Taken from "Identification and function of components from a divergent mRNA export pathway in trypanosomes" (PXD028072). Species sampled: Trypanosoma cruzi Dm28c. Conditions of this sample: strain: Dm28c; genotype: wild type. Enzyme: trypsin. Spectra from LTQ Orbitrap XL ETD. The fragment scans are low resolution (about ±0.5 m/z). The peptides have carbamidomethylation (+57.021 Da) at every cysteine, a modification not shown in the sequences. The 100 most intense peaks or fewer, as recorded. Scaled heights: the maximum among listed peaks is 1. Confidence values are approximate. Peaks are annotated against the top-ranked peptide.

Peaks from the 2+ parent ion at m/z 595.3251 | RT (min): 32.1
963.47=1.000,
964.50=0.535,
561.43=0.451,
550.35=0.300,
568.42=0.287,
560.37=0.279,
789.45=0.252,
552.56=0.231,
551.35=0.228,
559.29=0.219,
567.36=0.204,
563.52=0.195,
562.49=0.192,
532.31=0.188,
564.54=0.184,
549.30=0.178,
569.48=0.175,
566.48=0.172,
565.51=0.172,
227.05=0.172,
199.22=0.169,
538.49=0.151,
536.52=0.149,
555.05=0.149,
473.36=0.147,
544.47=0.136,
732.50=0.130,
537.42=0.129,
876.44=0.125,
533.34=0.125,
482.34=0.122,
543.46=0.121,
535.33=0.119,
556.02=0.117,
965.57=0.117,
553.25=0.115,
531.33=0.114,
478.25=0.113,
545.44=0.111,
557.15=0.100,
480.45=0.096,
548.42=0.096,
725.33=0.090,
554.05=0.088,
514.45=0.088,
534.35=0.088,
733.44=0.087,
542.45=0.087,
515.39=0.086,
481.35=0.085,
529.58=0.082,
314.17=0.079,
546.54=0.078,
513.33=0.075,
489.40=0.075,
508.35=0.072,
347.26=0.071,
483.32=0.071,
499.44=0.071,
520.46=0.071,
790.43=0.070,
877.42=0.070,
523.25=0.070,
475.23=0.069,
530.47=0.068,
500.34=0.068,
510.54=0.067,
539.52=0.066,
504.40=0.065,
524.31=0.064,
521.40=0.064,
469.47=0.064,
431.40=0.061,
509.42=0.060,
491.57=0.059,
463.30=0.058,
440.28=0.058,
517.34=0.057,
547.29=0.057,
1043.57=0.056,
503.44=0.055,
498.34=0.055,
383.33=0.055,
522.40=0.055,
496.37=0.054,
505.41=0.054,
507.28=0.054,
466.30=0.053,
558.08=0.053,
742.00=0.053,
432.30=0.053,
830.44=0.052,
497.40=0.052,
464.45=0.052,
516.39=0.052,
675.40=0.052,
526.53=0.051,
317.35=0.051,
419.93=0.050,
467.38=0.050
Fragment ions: y3 = 347.26 | y4 = 475.23 | y6 = 675.40 | y7 = 732.50 | y8 = 789.45 | y9 = 876.44 | y10 = 963.47 | y10²⁺ = 482.34 | b2 = 227.05 | b3 = 314.17 | b11 = 1043.57 | b4-H2O = 383.33 | b5-H2O = 440.28 | a2 = 199.22 | y8 iso1 = 790.43 | y9 iso1 = 877.42 | y10 iso1 = 964.50
Peptide call: IISSGGSLQAEK
Match probability: 99%
Modified residues: none
Calculated monoisotopic mass: 1188.6350 Da
Error: +0.5 ppm
Intensity explained: 25%
Cleavages seen: 8 of 11
Protein match: HEAT repeat-containing protein 1 (TCDM_07148, V5BF86)
Position in protein: 2019-2030
Order taken from the database: S7-L8, A10-E11